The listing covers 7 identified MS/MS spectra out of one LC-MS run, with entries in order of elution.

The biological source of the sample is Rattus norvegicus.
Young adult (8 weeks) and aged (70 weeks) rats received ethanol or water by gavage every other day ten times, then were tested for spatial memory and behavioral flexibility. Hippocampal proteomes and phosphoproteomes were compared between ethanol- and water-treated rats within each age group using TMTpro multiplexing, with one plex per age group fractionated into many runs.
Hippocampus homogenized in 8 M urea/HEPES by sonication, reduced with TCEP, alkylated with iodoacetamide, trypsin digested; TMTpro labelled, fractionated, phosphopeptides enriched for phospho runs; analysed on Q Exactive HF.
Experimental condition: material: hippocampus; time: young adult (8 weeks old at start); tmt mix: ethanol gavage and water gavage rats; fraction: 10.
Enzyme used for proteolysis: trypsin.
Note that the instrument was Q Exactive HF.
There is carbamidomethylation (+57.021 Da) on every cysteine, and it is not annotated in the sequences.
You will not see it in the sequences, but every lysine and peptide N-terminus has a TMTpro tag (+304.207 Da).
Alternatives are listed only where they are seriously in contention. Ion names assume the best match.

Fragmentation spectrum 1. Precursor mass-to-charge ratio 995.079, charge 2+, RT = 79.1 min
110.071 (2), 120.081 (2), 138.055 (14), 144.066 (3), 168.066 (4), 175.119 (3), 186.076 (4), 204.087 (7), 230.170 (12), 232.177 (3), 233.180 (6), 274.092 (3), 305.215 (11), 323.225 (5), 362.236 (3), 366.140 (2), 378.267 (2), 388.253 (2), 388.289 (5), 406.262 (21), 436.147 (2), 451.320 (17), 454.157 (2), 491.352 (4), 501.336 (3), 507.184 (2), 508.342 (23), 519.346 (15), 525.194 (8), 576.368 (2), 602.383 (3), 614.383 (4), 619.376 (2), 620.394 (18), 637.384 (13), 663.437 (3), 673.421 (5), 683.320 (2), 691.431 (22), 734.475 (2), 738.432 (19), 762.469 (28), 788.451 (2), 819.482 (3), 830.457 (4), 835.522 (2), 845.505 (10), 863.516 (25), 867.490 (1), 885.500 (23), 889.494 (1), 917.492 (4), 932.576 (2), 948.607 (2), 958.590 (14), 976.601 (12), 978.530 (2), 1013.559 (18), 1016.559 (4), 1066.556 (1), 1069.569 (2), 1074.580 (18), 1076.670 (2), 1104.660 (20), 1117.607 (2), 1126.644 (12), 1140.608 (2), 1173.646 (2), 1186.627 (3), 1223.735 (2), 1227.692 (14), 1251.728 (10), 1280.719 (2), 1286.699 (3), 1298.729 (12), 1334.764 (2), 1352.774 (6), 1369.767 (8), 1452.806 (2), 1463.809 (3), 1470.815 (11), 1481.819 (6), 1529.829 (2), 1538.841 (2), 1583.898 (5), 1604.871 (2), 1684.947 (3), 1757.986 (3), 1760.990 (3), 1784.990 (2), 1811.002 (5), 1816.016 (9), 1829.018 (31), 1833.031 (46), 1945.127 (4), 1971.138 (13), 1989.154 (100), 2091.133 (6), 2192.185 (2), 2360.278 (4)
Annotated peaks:
451.32,y1 +K
508.34,y2 +G
637.38,y3 +E
738.43,y4 +T
885.50,y5 +F
1013.56,y6 +Q
1126.64,y7 +L
1227.69,y8 +T
1298.73,y9 +A
1369.77,y10 +A
1470.82,y11 +T
1583.90,y12 +I
406.26,b1 +T
519.35,b2 +I
620.39,b3 +T
691.43,b4 +A
762.47,b5 +A
863.52,b6 +T
976.60,b7 +L
1104.66,b8 +Q
1251.73,b9 +F
1352.77,b10 +T
1481.82,b11 +E
1538.84,b12 +G
619.38,y3-18
867.49,y5-18
1280.72,y9-18
1452.81,y11-18
501.34,b2-18
602.38,b3-18
673.42,b4-18
845.51,b6-18
958.59,b7-18
1334.76,b10-18
1463.81,b11-18
378.27,a1
491.35,a2
663.44,a4
734.48,a5
835.52,a6
948.61,a7
1076.67,a8
1223.74,a9
1989.15,precursor
120.08,imm(F)
305.22,intact tag
Call: TITAATLQFTEGK
ID confidence: 99%
Elemental formula: C77[13C]14H151N17[15N]4O27
Bonds covered: 12 of 12
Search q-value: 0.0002
Residues the ladder does not order: none

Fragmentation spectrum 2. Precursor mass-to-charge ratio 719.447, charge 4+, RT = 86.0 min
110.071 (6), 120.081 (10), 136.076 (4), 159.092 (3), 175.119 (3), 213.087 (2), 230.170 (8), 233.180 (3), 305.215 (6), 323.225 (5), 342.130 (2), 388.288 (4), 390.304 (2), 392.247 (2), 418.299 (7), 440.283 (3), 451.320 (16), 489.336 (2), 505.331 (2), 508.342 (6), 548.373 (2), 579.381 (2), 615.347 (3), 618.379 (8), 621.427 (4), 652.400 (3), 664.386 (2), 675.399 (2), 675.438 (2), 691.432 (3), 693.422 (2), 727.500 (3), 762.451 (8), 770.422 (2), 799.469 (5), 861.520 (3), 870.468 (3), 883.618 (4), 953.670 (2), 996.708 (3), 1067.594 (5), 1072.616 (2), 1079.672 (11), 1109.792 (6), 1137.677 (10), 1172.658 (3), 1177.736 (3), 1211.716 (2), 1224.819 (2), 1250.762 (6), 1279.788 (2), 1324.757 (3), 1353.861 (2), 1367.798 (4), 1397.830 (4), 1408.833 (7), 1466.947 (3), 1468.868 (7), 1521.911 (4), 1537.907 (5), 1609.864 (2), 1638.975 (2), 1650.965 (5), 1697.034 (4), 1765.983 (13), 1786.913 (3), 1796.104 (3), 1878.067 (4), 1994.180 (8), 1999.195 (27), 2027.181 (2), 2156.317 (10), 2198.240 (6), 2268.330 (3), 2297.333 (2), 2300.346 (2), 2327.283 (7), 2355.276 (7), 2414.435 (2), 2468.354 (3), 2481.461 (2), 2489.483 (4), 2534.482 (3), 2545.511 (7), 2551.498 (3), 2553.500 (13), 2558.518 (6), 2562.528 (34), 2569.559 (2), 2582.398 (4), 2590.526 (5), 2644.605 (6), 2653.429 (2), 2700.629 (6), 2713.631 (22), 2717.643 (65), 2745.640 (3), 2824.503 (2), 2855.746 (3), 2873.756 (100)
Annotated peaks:
451.32,y1 +K
883.62,y2 +K
996.71,y3 +I
1109.79,y4 +L
1224.82,y5 +D
1353.86,y6 +E
1466.95,y7 +L
1697.03,y9 +TE
1796.10,y10 +V
418.30,b1 +I
1079.67,b4 +KND
1279.79,b6 +VT
1408.83,b7 +E
1521.91,b8 +L
1650.97,b9 +E
1765.98,b10 +D
390.30,a1
305.22,intact tag
Call: IKNDVTELEDLIKK
ID confidence: 90%
Elemental formula: C105[13C]28H228N22[15N]8O37
Bonds covered: 11 of 13
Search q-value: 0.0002
Residues the ladder does not order: K2-D4

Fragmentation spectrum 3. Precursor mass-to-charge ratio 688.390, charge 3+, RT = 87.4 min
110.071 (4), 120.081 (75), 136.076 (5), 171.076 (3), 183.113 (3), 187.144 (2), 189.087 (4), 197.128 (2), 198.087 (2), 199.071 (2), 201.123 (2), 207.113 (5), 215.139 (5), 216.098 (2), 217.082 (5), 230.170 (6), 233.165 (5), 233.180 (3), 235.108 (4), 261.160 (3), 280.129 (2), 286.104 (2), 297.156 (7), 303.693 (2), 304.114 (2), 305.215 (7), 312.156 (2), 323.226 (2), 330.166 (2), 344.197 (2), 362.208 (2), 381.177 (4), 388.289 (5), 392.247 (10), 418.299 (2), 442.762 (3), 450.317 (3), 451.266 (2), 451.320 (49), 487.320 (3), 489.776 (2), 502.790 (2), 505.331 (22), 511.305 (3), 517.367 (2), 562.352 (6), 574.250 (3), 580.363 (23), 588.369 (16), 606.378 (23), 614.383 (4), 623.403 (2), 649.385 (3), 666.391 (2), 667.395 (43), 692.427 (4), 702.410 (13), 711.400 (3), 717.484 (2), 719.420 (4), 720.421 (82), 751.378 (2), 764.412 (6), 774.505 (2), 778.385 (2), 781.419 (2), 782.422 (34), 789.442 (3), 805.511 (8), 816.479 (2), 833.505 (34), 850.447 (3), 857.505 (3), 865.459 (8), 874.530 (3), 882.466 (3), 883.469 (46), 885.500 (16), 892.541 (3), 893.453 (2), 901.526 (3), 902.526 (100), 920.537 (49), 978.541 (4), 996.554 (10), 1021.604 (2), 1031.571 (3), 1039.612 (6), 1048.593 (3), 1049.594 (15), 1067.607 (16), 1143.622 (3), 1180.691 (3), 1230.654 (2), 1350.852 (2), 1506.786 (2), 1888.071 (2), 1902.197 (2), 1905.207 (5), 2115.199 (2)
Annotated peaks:
451.32,y1 +K
580.36,y2 +E
667.40,y3 +S
782.42,y4 +D
883.47,y5 +T
996.55,y6 +L
1143.62,y7 +F
1230.65,y8 +S
392.25,b1 +S
505.33,b2 +L
606.38,b3 +T
720.42,b4 +N
833.51,b5 +L
920.54,b6 +S
1067.61,b7 +F
1180.69,b8 +L
562.35,y2-18
649.39,y3-18
764.41,y4-18
865.46,y5-18
978.54,y6-18
489.78,y6-18^2
487.32,b2-18
588.37,b3-18
702.41,b4-18
816.48,b5-17
902.53,b6-18
1049.59,b7-18
692.43,a4
805.51,a5
892.54,a6
1039.61,a7
183.11,int. LS-18
187.14,int. LT-28
189.09,int. TD-28
197.13,int. LT-18
198.09,int. TN-18
199.07,int. TD-18
201.12,int. LS
207.11,int. SF-28
215.14,int. LT
216.10,int. TN
217.08,int. TD
233.17,int. FL-28
235.11,int. SF
261.16,int. FL
286.10,int. TDS-18
304.11,int. TDS
312.16,int. LTD-18
330.17,int. LTD
344.20,int. FLT-18
362.21,int. FLT
120.08,imm(F)
305.22,intact tag
Call: SLTNLSFLTDSEK
ID confidence: 99%
Elemental formula: C79[13C]14H153N17[15N]4O30
Bonds covered: 12 of 12
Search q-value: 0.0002
Residues the ladder does not order: none

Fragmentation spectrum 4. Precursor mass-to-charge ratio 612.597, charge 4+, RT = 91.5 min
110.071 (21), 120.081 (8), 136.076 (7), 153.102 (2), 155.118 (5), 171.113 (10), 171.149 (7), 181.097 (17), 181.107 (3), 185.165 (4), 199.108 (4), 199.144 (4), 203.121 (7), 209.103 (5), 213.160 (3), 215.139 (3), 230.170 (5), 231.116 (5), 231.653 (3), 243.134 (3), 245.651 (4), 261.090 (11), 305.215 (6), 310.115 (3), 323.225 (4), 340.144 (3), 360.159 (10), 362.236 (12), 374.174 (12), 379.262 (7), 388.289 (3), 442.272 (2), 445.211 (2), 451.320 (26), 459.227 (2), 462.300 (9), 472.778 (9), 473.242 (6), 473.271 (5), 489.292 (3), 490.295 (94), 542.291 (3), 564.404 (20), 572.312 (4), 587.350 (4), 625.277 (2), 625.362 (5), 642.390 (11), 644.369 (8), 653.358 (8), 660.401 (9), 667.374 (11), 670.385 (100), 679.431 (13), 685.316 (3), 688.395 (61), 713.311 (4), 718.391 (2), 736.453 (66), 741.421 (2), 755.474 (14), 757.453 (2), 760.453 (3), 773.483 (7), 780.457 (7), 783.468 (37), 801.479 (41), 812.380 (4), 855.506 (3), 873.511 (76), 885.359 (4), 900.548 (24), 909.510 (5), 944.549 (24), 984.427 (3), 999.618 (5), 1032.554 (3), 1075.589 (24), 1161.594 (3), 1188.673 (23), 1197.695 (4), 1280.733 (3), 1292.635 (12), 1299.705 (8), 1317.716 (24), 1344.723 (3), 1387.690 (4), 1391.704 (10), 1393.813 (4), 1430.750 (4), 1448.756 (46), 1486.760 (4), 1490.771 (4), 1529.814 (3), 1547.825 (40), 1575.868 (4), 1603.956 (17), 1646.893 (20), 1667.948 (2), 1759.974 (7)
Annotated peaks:
451.32,y1 +K
564.40,y2 +L
679.43,y3 +D
736.45,y4 +G
873.51,y5 +H
944.55,y6 +A
472.78,y6^2
1075.59,y7 +M
1188.67,y8 +L
1317.72,y9 +E
1448.76,y10 +M
1547.83,y11 +V
1646.89,y12 +V
1759.97,y13 +L
653.36,y15^3 +PT
362.24,b1 +G
490.30,b2 +Q
587.35,b3 +P
688.40,b4 +T
801.48,b5 +L
900.55,b6 +V
999.62,b7 +V
855.51,y5-18
1299.71,y9-18
1430.75,y10-18
1529.81,y11-18
473.27,b2-17
670.39,b4-18
783.47,b5-18
462.30,a2
660.40,a4
773.48,a5
171.11,int. PT-28
171.15,int. VV-28
181.10,int. PT-18
181.11,int. AH-28
185.17,int. LV-28
199.11,int. PT
199.14,int. VV
203.12,int. VM-28
209.10,int. AH
213.16,int. LV
215.14,int. TL
231.12,int. VM
243.13,int. EL
261.09,int. ME
310.12,int. HGD
340.14,int. MAH
360.16,int. VME
374.17,int. MEL
445.21,int. ELMA
459.23,int. VVME
473.24,int. VMEL
110.07,imm(H)
305.22,intact tag
Call: GQPTLVVMELMAHGDLK
ID confidence: 99%
Elemental formula: C96[13C]14H185N23[15N]4O30S2
Bonds covered: 16 of 16
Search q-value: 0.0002
Residues the ladder does not order: none

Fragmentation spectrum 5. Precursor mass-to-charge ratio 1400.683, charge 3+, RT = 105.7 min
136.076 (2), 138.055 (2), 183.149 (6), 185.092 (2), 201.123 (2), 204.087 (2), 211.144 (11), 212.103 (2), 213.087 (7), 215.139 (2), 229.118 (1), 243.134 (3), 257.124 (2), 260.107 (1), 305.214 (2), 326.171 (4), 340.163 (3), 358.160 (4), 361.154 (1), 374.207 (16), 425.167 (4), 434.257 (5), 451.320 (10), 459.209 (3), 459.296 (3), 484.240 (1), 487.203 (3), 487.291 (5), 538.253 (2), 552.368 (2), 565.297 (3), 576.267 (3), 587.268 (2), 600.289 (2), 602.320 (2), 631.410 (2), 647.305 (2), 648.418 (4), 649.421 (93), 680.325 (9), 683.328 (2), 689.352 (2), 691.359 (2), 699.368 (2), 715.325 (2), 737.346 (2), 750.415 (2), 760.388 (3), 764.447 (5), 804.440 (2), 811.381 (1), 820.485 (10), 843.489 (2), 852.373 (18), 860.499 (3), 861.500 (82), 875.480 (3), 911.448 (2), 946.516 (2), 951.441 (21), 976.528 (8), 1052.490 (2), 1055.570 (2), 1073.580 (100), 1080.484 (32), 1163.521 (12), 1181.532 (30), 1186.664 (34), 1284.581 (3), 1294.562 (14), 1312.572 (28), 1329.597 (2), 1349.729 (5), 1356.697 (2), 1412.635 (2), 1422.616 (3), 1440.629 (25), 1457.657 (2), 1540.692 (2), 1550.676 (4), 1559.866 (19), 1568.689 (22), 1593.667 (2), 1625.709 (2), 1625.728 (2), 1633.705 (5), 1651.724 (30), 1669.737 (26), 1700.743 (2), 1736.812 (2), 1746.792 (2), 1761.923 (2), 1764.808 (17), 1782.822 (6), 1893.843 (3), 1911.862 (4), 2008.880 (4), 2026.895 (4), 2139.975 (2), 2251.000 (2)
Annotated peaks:
451.32,y1 +K
552.37,y2 +T
649.42,y3 +P
764.45,y4 +D
861.50,y5 +P
976.53,y6 +D
1073.58,y7 +P
1186.66,y8 +L
1349.73,y9 +Y
1559.87,y11 +PL
1761.92,y13 +SD
434.26,b1 +E
565.30,b2 +M
680.33,b3 +D
737.35,b4 +G
852.37,b5 +D
951.44,b6 +V
1080.48,b7 +E
1181.53,b8 +T
1312.57,b9 +M
1440.63,b10 +Q
1568.69,b11 +Q
1669.74,b12 +T
1782.82,b13 +I
1911.86,b14 +E
2026.90,b15 +D
2139.98,b16 +L
631.41,y3-18
843.49,y5-18
1055.57,y7-18
1163.52,b8-18
1294.56,b9-18
1422.62,b10-18
1550.68,b11-18
1651.72,b12-18
1764.81,b13-18
1893.84,b14-18
2008.88,b15-18
2251.00,b17-18
1052.49,a7
1284.58,a9
1412.64,a10
1540.69,a11
183.15,int. PL-28
185.09,int. DP-28
201.12,int. VE-28
211.14,int. PL
213.09,int. DP
215.14,int. TI
229.12,int. VE
243.13,int. IE
257.12,int. QQ
260.11,int. MQ
326.17,int. DPL
358.16,int. IED
361.15,int. TMQ
374.21,int. PLY
425.17,int. PDPD
459.21,int. TIED
487.20,int. EDLE
487.29,int. PLYL
699.37,int. PLYLPD
136.08,imm(Y)
305.21,intact tag
Call: EMDGDVETMQQTIEDLEVASDPLYLPDPDPTK
ID confidence: 99%
Elemental formula: C169[13C]14H289N37[15N]4O66S2
Bonds covered: 27 of 31
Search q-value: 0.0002
Residues the ladder does not order: E17-A19, S20-D21, P22-L23

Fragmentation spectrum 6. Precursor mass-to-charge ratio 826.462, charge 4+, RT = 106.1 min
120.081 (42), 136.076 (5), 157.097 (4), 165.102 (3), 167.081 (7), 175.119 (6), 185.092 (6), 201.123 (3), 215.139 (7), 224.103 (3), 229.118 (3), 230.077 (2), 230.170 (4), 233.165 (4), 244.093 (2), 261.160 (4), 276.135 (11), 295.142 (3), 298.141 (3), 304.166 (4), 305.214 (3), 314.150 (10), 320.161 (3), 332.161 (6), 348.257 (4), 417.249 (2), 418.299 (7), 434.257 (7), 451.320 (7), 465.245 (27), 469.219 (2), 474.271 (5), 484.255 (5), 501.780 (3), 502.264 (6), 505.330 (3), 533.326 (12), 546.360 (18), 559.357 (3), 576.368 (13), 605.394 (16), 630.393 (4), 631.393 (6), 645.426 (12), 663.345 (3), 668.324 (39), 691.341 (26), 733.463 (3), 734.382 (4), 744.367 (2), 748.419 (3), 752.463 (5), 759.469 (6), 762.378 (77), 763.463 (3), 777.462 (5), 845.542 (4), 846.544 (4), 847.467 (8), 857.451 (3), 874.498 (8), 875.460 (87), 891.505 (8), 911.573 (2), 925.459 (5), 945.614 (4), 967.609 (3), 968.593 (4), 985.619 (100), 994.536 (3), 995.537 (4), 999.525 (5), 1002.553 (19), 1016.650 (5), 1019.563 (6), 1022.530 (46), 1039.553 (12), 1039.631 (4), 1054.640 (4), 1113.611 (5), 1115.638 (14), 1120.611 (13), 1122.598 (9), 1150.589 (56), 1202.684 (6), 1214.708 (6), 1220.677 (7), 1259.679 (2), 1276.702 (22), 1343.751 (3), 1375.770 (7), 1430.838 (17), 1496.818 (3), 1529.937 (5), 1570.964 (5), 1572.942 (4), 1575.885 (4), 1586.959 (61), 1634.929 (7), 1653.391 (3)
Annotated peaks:
175.12,y1 +R
559.36,y5
630.39,y6 +A
777.46,y7 +F
891.51,y8 +N
1019.56,y9 +Q
1120.61,y10 +T
1276.70,y12 +GV
1375.77,y13 +V
1575.89,y15 +SL
418.30,b1 +I
546.36,b2 +Q
645.43,b3 +V
759.47,b4 +N
874.50,b5 +D
1002.55,b6 +Q
1115.64,b7 +I
1214.71,b8 +V
1343.75,b9 +E
1259.68,y12-17
120.08,imm(F)
305.21,intact tag
Call: IQVNDQIVEVDGISLVGVTQNFAATVLR
ID confidence: 99%
Elemental formula: C140[13C]7H245N37[15N]2O46
Bonds covered: 19 of 27
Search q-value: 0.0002
Residues the ladder does not order: V10-I13, S14-L15, G17-V18, A24-L27

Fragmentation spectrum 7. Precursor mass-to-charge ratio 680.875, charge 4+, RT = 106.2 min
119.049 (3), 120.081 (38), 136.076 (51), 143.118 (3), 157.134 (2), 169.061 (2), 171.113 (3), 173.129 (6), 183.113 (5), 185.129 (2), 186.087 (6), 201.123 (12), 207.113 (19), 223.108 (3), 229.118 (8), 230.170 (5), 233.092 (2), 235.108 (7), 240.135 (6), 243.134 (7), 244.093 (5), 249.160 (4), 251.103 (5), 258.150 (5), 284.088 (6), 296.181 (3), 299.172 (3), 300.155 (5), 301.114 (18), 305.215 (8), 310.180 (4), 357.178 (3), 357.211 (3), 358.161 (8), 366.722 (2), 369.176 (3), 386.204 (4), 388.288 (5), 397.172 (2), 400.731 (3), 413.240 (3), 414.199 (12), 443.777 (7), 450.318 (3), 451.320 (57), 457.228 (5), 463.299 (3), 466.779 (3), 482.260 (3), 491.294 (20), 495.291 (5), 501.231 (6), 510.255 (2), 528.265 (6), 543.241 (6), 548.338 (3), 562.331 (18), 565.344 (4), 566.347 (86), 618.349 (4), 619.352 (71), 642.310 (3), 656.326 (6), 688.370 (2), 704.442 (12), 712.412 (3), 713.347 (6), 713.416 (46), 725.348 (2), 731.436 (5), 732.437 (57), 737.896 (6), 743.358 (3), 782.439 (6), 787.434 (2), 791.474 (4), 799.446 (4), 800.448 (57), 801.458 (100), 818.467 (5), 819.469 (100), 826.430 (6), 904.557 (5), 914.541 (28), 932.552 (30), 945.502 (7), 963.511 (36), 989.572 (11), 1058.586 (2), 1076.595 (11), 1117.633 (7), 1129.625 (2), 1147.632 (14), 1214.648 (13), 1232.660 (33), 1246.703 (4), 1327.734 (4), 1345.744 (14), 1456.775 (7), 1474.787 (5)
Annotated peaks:
451.32,y1 +K
566.35,y2 +D
713.42,y3 +F
357.21,y3^2
800.45,y4 +S
400.73,y4^2
963.51,y5 +Y
482.26,y5^2
1076.60,y6 +L
1147.63,y7 +A
1246.70,y8 +V
688.37,y9^2 +E
491.29,b1 +W
562.33,b2 +A
619.35,b3 +G
732.44,b4 +L
819.47,b5 +S
932.55,b6 +I
989.57,b7 +G
1117.63,b8 +Q
1232.66,b9 +D
1345.74,b10 +I
1474.79,b11 +E
548.34,y2-18
782.44,y4-18
945.50,y5-18
1058.59,y6-18
1129.63,y7-18
801.46,b5-18
914.54,b6-18
1214.65,b9-18
1327.73,b10-18
1456.78,b11-18
463.30,a1
704.44,a4
791.47,a5
904.56,a6
143.12,int. GL-28
157.13,int. AL-28
171.11,int. GL
173.13,int. LS-28
183.11,int. LS-18
185.13,int. AL
186.09,int. GQ
201.12,int. LS
207.11,int. SF-28
223.11,int. YS-28
229.12,int. DI
233.09,int. YS-18
235.11,int. SF
243.13,int. IE
244.09,int. QD
251.10,int. YS
299.17,int. IGQ
300.16,int. EVA
301.11,int. GQD
357.18,int. QDI
358.16,int. DIE
386.20,int. SIGQ
413.24,int. IEVA
414.20,int. IGQD
457.23,int. DIEV
120.08,imm(F)
136.08,imm(Y)
305.22,intact tag
Call: WAGLSIGQDIEVALYSFDK
ID confidence: 99%
Elemental formula: C114[13C]14H196N24[15N]4O36
Bonds covered: 18 of 18
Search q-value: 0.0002
Residues the ladder does not order: none